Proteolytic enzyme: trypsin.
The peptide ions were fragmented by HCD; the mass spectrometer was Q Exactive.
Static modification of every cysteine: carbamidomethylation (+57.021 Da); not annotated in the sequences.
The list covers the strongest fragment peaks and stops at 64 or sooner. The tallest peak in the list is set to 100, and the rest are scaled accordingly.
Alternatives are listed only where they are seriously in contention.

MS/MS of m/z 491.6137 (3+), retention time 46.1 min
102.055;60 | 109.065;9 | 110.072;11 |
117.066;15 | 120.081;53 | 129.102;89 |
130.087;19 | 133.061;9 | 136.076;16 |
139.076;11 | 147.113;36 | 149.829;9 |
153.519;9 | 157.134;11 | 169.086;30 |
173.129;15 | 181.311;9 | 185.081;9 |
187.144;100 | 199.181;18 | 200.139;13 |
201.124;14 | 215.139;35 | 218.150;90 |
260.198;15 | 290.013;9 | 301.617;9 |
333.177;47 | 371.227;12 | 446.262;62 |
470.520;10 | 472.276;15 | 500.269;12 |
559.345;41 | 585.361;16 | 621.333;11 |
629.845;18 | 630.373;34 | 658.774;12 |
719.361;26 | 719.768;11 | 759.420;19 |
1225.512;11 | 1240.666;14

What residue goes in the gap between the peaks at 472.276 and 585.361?
gap=113.085; residue=leucine or isoleucine (L/I); residue mass=113.084

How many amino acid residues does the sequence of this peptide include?
Number of residues: 13.

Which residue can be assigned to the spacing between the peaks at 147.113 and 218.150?
Observed 71.037, residue mass 71.037, matched to alanine (A).

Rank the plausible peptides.
* TIKELEEALIDAK 99%

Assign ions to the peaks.
147.113 = y1; 218.150 = y2; 333.177 = y3; 446.262 = y4; 559.345 = y5; 759.420 = y7; 629.845 = y11++; 215.139 = b2; 472.276 = b4; 585.361 = b5; 129.102 = y1-H2O; 130.087 = y1-NH3; 200.139 = y2-H2O; 201.124 = y2-NH3; 1240.666 = y11-H2O; 621.333 = y11-NH3++; 187.144 = a2; 371.227 = internal IKE; 500.269 = internal KELE; 102.055 = immonium E

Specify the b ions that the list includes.
b2, b4 and b5.

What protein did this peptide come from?
Thiamine pyrophosphate enzyme, central domain protein (ANACAC_03486, B0MIN1, Anaerostipes caccae), residues 578 to 590.

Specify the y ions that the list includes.
y1, y2, y3, y4, y5, y7 and y11.